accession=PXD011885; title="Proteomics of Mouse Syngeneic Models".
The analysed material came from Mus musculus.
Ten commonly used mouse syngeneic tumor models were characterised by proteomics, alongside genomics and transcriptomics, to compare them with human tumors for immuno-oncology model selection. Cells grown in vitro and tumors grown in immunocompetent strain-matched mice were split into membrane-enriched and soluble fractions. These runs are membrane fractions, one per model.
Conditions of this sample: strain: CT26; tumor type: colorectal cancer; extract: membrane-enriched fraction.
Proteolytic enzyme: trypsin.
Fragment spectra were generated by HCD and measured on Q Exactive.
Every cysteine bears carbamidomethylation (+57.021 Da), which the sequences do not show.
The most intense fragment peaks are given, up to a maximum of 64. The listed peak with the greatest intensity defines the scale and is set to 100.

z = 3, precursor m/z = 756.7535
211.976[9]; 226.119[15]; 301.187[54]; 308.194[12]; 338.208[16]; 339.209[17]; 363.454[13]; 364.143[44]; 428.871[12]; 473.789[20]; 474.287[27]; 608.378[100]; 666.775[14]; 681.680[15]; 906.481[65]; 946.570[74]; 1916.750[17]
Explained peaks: 301.187 -> y3, 608.378 -> y6, 946.570 -> y10, 473.789 -> y10^2, 338.208 -> b3, 226.119 -> internal PGA
Top hit: [Gln->pyro-Glu]-QILLGPNTGLSGGMPGALPPLPGK
Reliability: tentative
Other possibilities: none